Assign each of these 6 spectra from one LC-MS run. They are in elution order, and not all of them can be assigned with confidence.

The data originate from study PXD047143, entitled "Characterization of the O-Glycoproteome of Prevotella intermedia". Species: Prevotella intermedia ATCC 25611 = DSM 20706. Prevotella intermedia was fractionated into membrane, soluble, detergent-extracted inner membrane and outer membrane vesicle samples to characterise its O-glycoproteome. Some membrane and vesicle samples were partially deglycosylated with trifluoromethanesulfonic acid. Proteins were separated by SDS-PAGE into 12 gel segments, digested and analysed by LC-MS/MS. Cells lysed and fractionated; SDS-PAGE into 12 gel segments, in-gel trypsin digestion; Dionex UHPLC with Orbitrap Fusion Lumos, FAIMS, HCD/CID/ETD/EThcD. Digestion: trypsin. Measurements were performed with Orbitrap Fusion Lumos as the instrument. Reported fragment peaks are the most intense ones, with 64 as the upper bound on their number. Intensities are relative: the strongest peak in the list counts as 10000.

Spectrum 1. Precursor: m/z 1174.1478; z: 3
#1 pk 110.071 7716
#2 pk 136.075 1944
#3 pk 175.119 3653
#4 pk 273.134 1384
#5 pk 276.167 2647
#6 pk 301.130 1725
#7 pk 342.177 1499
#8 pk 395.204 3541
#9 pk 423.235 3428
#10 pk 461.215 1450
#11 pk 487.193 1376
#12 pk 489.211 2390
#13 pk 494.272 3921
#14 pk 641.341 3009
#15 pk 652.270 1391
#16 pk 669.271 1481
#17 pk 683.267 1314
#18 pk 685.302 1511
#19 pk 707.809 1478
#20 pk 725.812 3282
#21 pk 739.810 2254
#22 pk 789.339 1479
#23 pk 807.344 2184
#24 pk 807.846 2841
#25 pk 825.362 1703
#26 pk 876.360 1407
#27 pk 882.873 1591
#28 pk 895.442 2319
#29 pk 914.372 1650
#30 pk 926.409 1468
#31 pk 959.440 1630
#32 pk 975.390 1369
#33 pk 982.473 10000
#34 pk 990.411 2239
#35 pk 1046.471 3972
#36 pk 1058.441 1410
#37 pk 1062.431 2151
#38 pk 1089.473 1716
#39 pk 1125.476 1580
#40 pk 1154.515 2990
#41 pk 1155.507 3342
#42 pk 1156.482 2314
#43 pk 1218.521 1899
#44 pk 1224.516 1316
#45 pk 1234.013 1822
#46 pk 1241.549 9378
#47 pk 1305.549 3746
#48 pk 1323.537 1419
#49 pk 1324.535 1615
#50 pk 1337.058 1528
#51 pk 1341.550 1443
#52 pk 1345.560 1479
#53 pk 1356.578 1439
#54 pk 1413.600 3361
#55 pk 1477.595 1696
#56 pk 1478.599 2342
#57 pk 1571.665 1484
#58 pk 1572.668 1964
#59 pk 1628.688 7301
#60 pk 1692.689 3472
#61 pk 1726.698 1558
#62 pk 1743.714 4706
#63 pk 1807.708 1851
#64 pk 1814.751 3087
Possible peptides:
1. GTVSFSEM(ox)FSHC(cam)ESLTTIYC(cam)N(deam)DAWNC(cam)STAK, probability 0.15
2. GTVSFSEM(ox)FSHC(cam)ESLTTIYC(cam)NDAWN(deam)C(cam)STAK, probability 0.10
Peaks accounted for (top candidate):
#1 pk 110.071 7716 "imm. H"
#2 pk 136.075 1944 "imm. Y"
#3 pk 175.119 3653 "none"
#4 pk 273.134 1384 "none"
#5 pk 276.167 2647 "none"
#6 pk 301.130 1725 "none"
#7 pk 342.177 1499 "none"
#8 pk 395.204 3541 "none"
#9 pk 423.235 3428 "none"
#10 pk 461.215 1450 "none"
#11 pk 487.193 1376 "none"
#12 pk 489.211 2390 "none"
#13 pk 494.272 3921 "none"
#14 pk 641.341 3009 "none"
#15 pk 652.270 1391 "none"
#16 pk 669.271 1481 "none"
#17 pk 683.267 1314 "none"
#18 pk 685.302 1511 "none"
#19 pk 707.809 1478 "none"
#20 pk 725.812 3282 "none"
#21 pk 739.810 2254 "none"
#22 pk 789.339 1479 "none"
#23 pk 807.344 2184 "none"
#24 pk 807.846 2841 "none"
#25 pk 825.362 1703 "none"
#26 pk 876.360 1407 "none"
#27 pk 882.873 1591 "none"
#28 pk 895.442 2319 "none"
#29 pk 914.372 1650 "none"
#30 pk 926.409 1468 "none"
#31 pk 959.440 1630 "none"
#32 pk 975.390 1369 "none"
#33 pk 982.473 10000 "none"
#34 pk 990.411 2239 "none"
#35 pk 1046.471 3972 "none"
#36 pk 1058.441 1410 "none"
#37 pk 1062.431 2151 "none"
#38 pk 1089.473 1716 "b10+"
#39 pk 1125.476 1580 "none"
#40 pk 1154.515 2990 "none"
#41 pk 1155.507 3342 "none"
#42 pk 1156.482 2314 "none"
#43 pk 1218.521 1899 "none"
#44 pk 1224.516 1316 "none"
#45 pk 1234.013 1822 "none"
#46 pk 1241.549 9378 "none"
#47 pk 1305.549 3746 "none"
#48 pk 1323.537 1419 "none"
#49 pk 1324.535 1615 "y22-H2O++"
#50 pk 1337.058 1528 "none"
#51 pk 1341.550 1443 "none"
#52 pk 1345.560 1479 "none"
#53 pk 1356.578 1439 "none"
#54 pk 1413.600 3361 "none"
#55 pk 1477.595 1696 "none"
#56 pk 1478.599 2342 "none"
#57 pk 1571.665 1484 "none"
#58 pk 1572.668 1964 "none"
#59 pk 1628.688 7301 "none"
#60 pk 1692.689 3472 "none"
#61 pk 1726.698 1558 "none"
#62 pk 1743.714 4706 "none"
#63 pk 1807.708 1851 "none"
#64 pk 1814.751 3087 "none"

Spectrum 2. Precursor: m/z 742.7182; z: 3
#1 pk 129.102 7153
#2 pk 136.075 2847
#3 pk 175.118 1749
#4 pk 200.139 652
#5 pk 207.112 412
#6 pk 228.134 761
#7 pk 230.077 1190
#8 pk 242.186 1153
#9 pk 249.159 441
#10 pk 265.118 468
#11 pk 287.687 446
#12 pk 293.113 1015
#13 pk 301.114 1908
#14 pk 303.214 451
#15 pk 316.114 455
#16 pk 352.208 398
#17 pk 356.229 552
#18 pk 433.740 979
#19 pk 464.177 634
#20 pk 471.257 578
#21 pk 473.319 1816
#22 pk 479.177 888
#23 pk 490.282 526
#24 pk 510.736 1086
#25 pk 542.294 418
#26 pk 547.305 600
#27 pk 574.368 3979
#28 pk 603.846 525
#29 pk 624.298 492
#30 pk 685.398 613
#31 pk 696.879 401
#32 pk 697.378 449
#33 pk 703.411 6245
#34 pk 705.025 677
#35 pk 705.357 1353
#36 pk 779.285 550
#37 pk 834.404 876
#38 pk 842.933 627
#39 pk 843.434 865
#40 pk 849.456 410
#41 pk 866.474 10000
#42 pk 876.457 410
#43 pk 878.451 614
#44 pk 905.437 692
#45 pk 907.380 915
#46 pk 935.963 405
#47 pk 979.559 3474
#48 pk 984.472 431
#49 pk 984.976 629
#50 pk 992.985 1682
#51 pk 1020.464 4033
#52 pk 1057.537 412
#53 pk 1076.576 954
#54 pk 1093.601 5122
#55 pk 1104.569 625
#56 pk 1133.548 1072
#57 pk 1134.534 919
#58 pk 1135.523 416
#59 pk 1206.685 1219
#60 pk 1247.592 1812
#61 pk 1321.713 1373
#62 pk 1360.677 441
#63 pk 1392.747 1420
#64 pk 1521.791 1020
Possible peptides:
1. MRISMNTADVQSQVINFLR via the M+3 peak, probability 0.50
Peaks accounted for:
#1 pk 129.102 7153 "none"
#2 pk 136.075 2847 "none"
#3 pk 175.118 1749 "y1+"
#4 pk 200.139 652 "none"
#5 pk 207.112 412 "none"
#6 pk 228.134 761 "none"
#7 pk 230.077 1190 "none"
#8 pk 242.186 1153 "none"
#9 pk 249.159 441 "none"
#10 pk 265.118 468 "none"
#11 pk 287.687 446 "none"
#12 pk 293.113 1015 "none"
#13 pk 301.114 1908 "none"
#14 pk 303.214 451 "none"
#15 pk 316.114 455 "none"
#16 pk 352.208 398 "none"
#17 pk 356.229 552 "none"
#18 pk 433.740 979 "none"
#19 pk 464.177 634 "none"
#20 pk 471.257 578 "none"
#21 pk 473.319 1816 "none"
#22 pk 479.177 888 "none"
#23 pk 490.282 526 "none"
#24 pk 510.736 1086 "b9++"
#25 pk 542.294 418 "none"
#26 pk 547.305 600 "none"
#27 pk 574.368 3979 "none"
#28 pk 603.846 525 "none"
#29 pk 624.298 492 "b11++"
#30 pk 685.398 613 "none"
#31 pk 696.879 401 "none"
#32 pk 697.378 449 "none"
#33 pk 703.411 6245 "none"
#34 pk 705.025 677 "none"
#35 pk 705.357 1353 "none"
#36 pk 779.285 550 "none"
#37 pk 834.404 876 "b7+"
#38 pk 842.933 627 "none"
#39 pk 843.434 865 "none"
#40 pk 849.456 410 "none"
#41 pk 866.474 10000 "none"
#42 pk 876.457 410 "none"
#43 pk 878.451 614 "none"
#44 pk 905.437 692 "b8+"
#45 pk 907.380 915 "none"
#46 pk 935.963 405 "none"
#47 pk 979.559 3474 "none"
#48 pk 984.472 431 "none"
#49 pk 984.976 629 "none"
#50 pk 992.985 1682 "none"
#51 pk 1020.464 4033 "b9+"
#52 pk 1057.537 412 "none"
#53 pk 1076.576 954 "none"
#54 pk 1093.601 5122 "none"
#55 pk 1104.569 625 "none"
#56 pk 1133.548 1072 "none"
#57 pk 1134.534 919 "none"
#58 pk 1135.523 416 "none"
#59 pk 1206.685 1219 "none"
#60 pk 1247.592 1812 "b11+"
#61 pk 1321.713 1373 "none"
#62 pk 1360.677 441 "none"
#63 pk 1392.747 1420 "none"
#64 pk 1521.791 1020 "none"

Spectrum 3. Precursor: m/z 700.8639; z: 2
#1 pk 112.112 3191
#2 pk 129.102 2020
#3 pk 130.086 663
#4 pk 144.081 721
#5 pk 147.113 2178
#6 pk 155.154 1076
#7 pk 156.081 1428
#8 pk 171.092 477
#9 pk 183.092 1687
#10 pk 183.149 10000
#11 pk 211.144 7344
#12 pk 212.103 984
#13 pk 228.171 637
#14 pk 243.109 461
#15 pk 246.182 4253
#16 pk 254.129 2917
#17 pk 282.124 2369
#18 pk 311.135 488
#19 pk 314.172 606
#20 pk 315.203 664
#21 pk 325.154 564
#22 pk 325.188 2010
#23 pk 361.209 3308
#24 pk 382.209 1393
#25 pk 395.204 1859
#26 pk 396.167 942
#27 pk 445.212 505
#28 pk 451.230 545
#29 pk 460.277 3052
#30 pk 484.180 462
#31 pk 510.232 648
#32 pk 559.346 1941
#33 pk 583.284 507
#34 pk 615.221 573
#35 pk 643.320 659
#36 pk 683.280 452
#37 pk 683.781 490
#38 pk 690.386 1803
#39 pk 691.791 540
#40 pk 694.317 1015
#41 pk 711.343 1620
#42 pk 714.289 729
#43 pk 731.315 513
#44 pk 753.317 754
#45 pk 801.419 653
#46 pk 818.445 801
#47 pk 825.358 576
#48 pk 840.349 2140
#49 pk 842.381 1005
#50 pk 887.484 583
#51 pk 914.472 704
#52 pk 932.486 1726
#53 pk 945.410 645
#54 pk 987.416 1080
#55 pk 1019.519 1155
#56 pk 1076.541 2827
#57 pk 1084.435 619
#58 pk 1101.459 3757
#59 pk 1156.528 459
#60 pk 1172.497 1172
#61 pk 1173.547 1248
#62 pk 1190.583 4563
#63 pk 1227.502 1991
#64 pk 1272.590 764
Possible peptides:
1. (+26)-LANGSNQMVVDVK, probability 0.80
Peaks accounted for:
#1 pk 112.112 3191 "a1+"
#2 pk 129.102 2020 "y1-H2O+"
#3 pk 130.086 663 "y1-NH3+"
#4 pk 144.081 721 "none"
#5 pk 147.113 2178 "y1+"
#6 pk 155.154 1076 "none"
#7 pk 156.081 1428 "none"
#8 pk 171.092 477 "none"
#9 pk 183.092 1687 "none"
#10 pk 183.149 10000 "a2+"
#11 pk 211.144 7344 "b2+"
#12 pk 212.103 984 "none"
#13 pk 228.171 637 "y2-H2O+"
#14 pk 243.109 461 "internal-NQ"
#15 pk 246.182 4253 "y2+"
#16 pk 254.129 2917 "none"
#17 pk 282.124 2369 "none"
#18 pk 311.135 488 "none"
#19 pk 314.172 606 "internal-VVD"
#20 pk 315.203 664 "none"
#21 pk 325.154 564 "none"
#22 pk 325.188 2010 "b3+"
#23 pk 361.209 3308 "y3+"
#24 pk 382.209 1393 "b4+"
#25 pk 395.204 1859 "none"
#26 pk 396.167 942 "none"
#27 pk 445.212 505 "internal-MVVD"
#28 pk 451.230 545 "b5-H2O+"
#29 pk 460.277 3052 "y4+"
#30 pk 484.180 462 "none"
#31 pk 510.232 648 "none"
#32 pk 559.346 1941 "y5+"
#33 pk 583.284 507 "b6+"
#34 pk 615.221 573 "none"
#35 pk 643.320 659 "none"
#36 pk 683.280 452 "none"
#37 pk 683.781 490 "none"
#38 pk 690.386 1803 "y6+"
#39 pk 691.791 540 "none"
#40 pk 694.317 1015 "b7-NH3+"
#41 pk 711.343 1620 "b7+"
#42 pk 714.289 729 "none"
#43 pk 731.315 513 "none"
#44 pk 753.317 754 "none"
#45 pk 801.419 653 "y7-NH3+"
#46 pk 818.445 801 "y7+"
#47 pk 825.358 576 "b8-NH3+"
#48 pk 840.349 2140 "none"
#49 pk 842.381 1005 "b8+"
#50 pk 887.484 583 "none"
#51 pk 914.472 704 "y8-H2O+"
#52 pk 932.486 1726 "y8+"
#53 pk 945.410 645 "none"
#54 pk 987.416 1080 "none"
#55 pk 1019.519 1155 "y9+"
#56 pk 1076.541 2827 "y10+"
#57 pk 1084.435 619 "none"
#58 pk 1101.459 3757 "none"
#59 pk 1156.528 459 "none"
#60 pk 1172.497 1172 "none"
#61 pk 1173.547 1248 "none"
#62 pk 1190.583 4563 "y11+"
#63 pk 1227.502 1991 "none"
#64 pk 1272.590 764 "none"

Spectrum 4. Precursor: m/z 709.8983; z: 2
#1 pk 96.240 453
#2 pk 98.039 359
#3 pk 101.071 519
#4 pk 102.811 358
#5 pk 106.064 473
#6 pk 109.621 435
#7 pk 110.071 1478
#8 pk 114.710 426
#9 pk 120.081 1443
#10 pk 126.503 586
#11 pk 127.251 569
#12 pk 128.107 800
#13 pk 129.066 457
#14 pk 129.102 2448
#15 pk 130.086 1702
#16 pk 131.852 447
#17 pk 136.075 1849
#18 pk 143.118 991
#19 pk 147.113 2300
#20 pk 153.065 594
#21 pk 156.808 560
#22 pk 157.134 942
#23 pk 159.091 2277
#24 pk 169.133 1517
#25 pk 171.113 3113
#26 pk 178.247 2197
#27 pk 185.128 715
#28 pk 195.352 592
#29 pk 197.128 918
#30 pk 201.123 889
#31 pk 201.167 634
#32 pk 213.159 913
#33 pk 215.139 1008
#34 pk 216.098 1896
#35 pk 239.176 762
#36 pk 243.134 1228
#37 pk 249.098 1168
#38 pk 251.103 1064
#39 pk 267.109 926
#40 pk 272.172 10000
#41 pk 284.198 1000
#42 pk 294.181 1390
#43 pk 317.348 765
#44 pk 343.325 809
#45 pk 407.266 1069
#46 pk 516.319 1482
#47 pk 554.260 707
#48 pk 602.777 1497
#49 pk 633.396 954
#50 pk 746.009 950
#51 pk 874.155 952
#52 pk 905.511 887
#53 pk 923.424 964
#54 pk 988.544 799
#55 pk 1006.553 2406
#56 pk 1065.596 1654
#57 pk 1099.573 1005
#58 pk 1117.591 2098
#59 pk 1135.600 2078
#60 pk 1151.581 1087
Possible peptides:
1. VAIETGNTP(ox)LLFK, probability 0.75
Peaks accounted for:
#1 pk 96.240 453 "none"
#2 pk 98.039 359 "none"
#3 pk 101.071 519 "none"
#4 pk 102.811 358 "none"
#5 pk 106.064 473 "none"
#6 pk 109.621 435 "none"
#7 pk 110.071 1478 "none"
#8 pk 114.710 426 "none"
#9 pk 120.081 1443 "imm. F"
#10 pk 126.503 586 "none"
#11 pk 127.251 569 "none"
#12 pk 128.107 800 "none"
#13 pk 129.066 457 "none"
#14 pk 129.102 2448 "y1-H2O+"
#15 pk 130.086 1702 "y1-NH3+"
#16 pk 131.852 447 "none"
#17 pk 136.075 1849 "none"
#18 pk 143.118 991 "a2+"
#19 pk 147.113 2300 "y1+"
#20 pk 153.065 594 "none"
#21 pk 156.808 560 "none"
#22 pk 157.134 942 "none"
#23 pk 159.091 2277 "none"
#24 pk 169.133 1517 "none"
#25 pk 171.113 3113 "b2+"
#26 pk 178.247 2197 "none"
#27 pk 185.128 715 "none"
#28 pk 195.352 592 "none"
#29 pk 197.128 918 "none"
#30 pk 201.123 889 "none"
#31 pk 201.167 634 "none"
#32 pk 213.159 913 "none"
#33 pk 215.139 1008 "none"
#34 pk 216.098 1896 "none"
#35 pk 239.176 762 "none"
#36 pk 243.134 1228 "none"
#37 pk 249.098 1168 "none"
#38 pk 251.103 1064 "none"
#39 pk 267.109 926 "none"
#40 pk 272.172 10000 "none"
#41 pk 284.198 1000 "b3+"
#42 pk 294.181 1390 "y2+"
#43 pk 317.348 765 "none"
#44 pk 343.325 809 "none"
#45 pk 407.266 1069 "y3+"
#46 pk 516.319 1482 "none"
#47 pk 554.260 707 "none"
#48 pk 602.777 1497 "none"
#49 pk 633.396 954 "y5+"
#50 pk 746.009 950 "none"
#51 pk 874.155 952 "none"
#52 pk 905.511 887 "y8+"
#53 pk 923.424 964 "none"
#54 pk 988.544 799 "y9-H2O+"
#55 pk 1006.553 2406 "y9+"
#56 pk 1065.596 1654 "none"
#57 pk 1099.573 1005 "none"
#58 pk 1117.591 2098 "y10-H2O+"
#59 pk 1135.600 2078 "y10+"
#60 pk 1151.581 1087 "none"

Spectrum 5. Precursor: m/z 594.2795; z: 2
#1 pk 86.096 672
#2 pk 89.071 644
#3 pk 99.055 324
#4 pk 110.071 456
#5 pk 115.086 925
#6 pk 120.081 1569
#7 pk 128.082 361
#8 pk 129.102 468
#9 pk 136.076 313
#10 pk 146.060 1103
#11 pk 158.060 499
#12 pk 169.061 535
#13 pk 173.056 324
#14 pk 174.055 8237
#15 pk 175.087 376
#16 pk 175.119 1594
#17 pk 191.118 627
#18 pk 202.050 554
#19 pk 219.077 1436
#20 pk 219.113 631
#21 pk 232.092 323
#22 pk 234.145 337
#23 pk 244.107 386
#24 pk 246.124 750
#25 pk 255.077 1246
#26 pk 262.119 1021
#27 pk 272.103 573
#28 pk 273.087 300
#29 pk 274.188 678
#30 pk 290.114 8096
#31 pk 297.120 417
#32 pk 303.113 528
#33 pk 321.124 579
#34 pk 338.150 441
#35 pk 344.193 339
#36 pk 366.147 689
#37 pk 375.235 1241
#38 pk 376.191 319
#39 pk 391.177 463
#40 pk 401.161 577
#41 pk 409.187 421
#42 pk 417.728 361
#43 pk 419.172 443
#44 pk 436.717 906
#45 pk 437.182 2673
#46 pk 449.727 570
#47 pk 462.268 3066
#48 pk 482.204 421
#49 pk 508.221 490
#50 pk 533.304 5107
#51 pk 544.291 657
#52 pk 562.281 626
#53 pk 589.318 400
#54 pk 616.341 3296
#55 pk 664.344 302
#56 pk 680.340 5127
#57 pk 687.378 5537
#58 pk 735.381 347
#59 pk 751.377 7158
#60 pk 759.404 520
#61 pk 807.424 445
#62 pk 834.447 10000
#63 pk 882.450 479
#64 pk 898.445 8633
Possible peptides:
1. AW(diox)FAM(ox)ASTVR, probability 0.90
Theoretical neutral mass: 1186.5441 Da
Mass error: +0.3 ppm
Backbone bonds with an ion: 8 of 9
Peaks accounted for:
#1 pk 86.096 672 "none"
#2 pk 89.071 644 "none"
#3 pk 99.055 324 "none"
#4 pk 110.071 456 "none"
#5 pk 115.086 925 "none"
#6 pk 120.081 1569 "imm. F"
#7 pk 128.082 361 "none"
#8 pk 129.102 468 "none"
#9 pk 136.076 313 "none"
#10 pk 146.060 1103 "none"
#11 pk 158.060 499 "none"
#12 pk 169.061 535 "none"
#13 pk 173.056 324 "none"
#14 pk 174.055 8237 "none"
#15 pk 175.087 376 "none"
#16 pk 175.119 1594 "y1+"
#17 pk 191.118 627 "internal-FA-CO"
#18 pk 202.050 554 "none"
#19 pk 219.077 1436 "none"
#20 pk 219.113 631 "internal-FA"
#21 pk 232.092 323 "none"
#22 pk 234.145 337 "none"
#23 pk 244.107 386 "none"
#24 pk 246.124 750 "none"
#25 pk 255.077 1246 "none"
#26 pk 262.119 1021 "a2+"
#27 pk 272.103 573 "b2-H2O+"
#28 pk 273.087 300 "none"
#29 pk 274.188 678 "y2+"
#30 pk 290.114 8096 "b2+"
#31 pk 297.120 417 "none"
#32 pk 303.113 528 "none"
#33 pk 321.124 579 "none"
#34 pk 338.150 441 "internal-W(diox)F-CO"
#35 pk 344.193 339 "y7-CH4SO++"
#36 pk 366.147 689 "internal-W(diox)F"
#37 pk 375.235 1241 "y3+"
#38 pk 376.191 319 "y7++"
#39 pk 391.177 463 "none"
#40 pk 401.161 577 "none"
#41 pk 409.187 421 "a3+"
#42 pk 417.728 361 "y8-CH4SO++"
#43 pk 419.172 443 "b3-H2O+"
#44 pk 436.717 906 "none"
#45 pk 437.182 2673 "b3+"
#46 pk 449.727 570 "y8++"
#47 pk 462.268 3066 "y4+"
#48 pk 482.204 421 "none"
#49 pk 508.221 490 "b4+"
#50 pk 533.304 5107 "y5+"
#51 pk 544.291 657 "none"
#52 pk 562.281 626 "precursor-CH4SO++"
#53 pk 589.318 400 "none"
#54 pk 616.341 3296 "y6-CH4SO+"
#55 pk 664.344 302 "none"
#56 pk 680.340 5127 "y6+"
#57 pk 687.378 5537 "y7-CH4SO+"
#58 pk 735.381 347 "none"
#59 pk 751.377 7158 "y7+"
#60 pk 759.404 520 "none"
#61 pk 807.424 445 "none"
#62 pk 834.447 10000 "y8-CH4SO+"
#63 pk 882.450 479 "none"
#64 pk 898.445 8633 "y8+"

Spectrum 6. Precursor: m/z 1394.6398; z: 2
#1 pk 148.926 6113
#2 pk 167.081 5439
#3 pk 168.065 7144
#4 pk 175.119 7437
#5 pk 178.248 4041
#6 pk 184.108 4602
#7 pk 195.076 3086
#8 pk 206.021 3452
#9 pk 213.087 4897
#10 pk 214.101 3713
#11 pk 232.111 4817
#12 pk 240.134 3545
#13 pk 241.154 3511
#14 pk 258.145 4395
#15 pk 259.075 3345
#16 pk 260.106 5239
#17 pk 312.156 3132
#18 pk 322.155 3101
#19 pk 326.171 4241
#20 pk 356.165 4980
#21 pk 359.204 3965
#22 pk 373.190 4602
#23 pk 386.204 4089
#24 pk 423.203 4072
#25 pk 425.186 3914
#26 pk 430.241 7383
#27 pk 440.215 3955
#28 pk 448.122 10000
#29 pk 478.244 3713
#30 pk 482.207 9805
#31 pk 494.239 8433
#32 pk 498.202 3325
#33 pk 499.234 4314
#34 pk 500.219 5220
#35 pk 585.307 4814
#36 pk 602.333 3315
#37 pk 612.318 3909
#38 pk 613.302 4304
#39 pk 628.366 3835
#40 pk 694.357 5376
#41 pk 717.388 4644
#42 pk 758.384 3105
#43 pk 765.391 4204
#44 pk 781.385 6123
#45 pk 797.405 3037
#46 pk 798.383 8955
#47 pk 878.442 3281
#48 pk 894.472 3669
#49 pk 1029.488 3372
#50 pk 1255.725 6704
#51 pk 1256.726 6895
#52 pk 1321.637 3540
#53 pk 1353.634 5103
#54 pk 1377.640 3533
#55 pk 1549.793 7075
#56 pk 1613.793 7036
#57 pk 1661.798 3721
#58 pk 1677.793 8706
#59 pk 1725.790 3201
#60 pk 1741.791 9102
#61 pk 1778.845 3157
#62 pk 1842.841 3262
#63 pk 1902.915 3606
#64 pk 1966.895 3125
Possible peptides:
1. QMLSGIQGMTPDVQNM(diox)MLSSIATM(ox)R, probability 0.35
2. QMLSGIQGMTPDVQNM(diox)MLSSLATM(ox)R, probability 0.35
3. QMLSGIQGMTPDVQNMM(diox)LSSIATM(ox)R, probability 0.20
Peaks accounted for (top candidate):
#1 pk 148.926 6113 "none"
#2 pk 167.081 5439 "none"
#3 pk 168.065 7144 "none"
#4 pk 175.119 7437 "y1+"
#5 pk 178.248 4041 "none"
#6 pk 184.108 4602 "none"
#7 pk 195.076 3086 "none"
#8 pk 206.021 3452 "none"
#9 pk 213.087 4897 "none"
#10 pk 214.101 3713 "none"
#11 pk 232.111 4817 "a2+"
#12 pk 240.134 3545 "internal-LSG-H2O"
#13 pk 241.154 3511 "none"
#14 pk 258.145 4395 "internal-LSG"
#15 pk 259.075 3345 "none"
#16 pk 260.106 5239 "b2+"
#17 pk 312.156 3132 "internal-PDV"
#18 pk 322.155 3101 "y2+"
#19 pk 326.171 4241 "none"
#20 pk 356.165 4980 "b3-NH3+"
#21 pk 359.204 3965 "y3-CH4SO+"
#22 pk 373.190 4602 "b3+"
#23 pk 386.204 4089 "internal-SGIQ"
#24 pk 423.203 4072 "y3+"
#25 pk 425.186 3914 "none"
#26 pk 430.241 7383 "y4-CH4SO+"
#27 pk 440.215 3955 "internal-PDVQ"
#28 pk 448.122 10000 "none"
#29 pk 478.244 3713 "none"
#30 pk 482.207 9805 "none"
#31 pk 494.239 8433 "y4+"
#32 pk 498.202 3325 "none"
#33 pk 499.234 4314 "b5-H2O+"
#34 pk 500.219 5220 "b5-NH3+"
#35 pk 585.307 4814 "none"
#36 pk 602.333 3315 "none"
#37 pk 612.318 3909 "b6-H2O+"
#38 pk 613.302 4304 "b6-NH3+"
#39 pk 628.366 3835 "none"
#40 pk 694.357 5376 "y6+"
#41 pk 717.388 4644 "y7-CH4SO+"
#42 pk 758.384 3105 "b7+"
#43 pk 765.391 4204 "none"
#44 pk 781.385 6123 "y7+"
#45 pk 797.405 3037 "b8-H2O+"
#46 pk 798.383 8955 "b8-NH3+"
#47 pk 878.442 3281 "none"
#48 pk 894.472 3669 "y8+"
#49 pk 1029.488 3372 "b10-H2O+"
#50 pk 1255.725 6704 "none"
#51 pk 1256.726 6895 "none"
#52 pk 1321.637 3540 "none"
#53 pk 1353.634 5103 "none"
#54 pk 1377.640 3533 "none"
#55 pk 1549.793 7075 "none"
#56 pk 1613.793 7036 "none"
#57 pk 1661.798 3721 "none"
#58 pk 1677.793 8706 "y15-CH4SO+"
#59 pk 1725.790 3201 "none"
#60 pk 1741.791 9102 "y15+"
#61 pk 1778.845 3157 "y16-CH4SO+"
#62 pk 1842.841 3262 "y16+"
#63 pk 1902.915 3606 "none"
#64 pk 1966.895 3125 "y18-CH4SO+"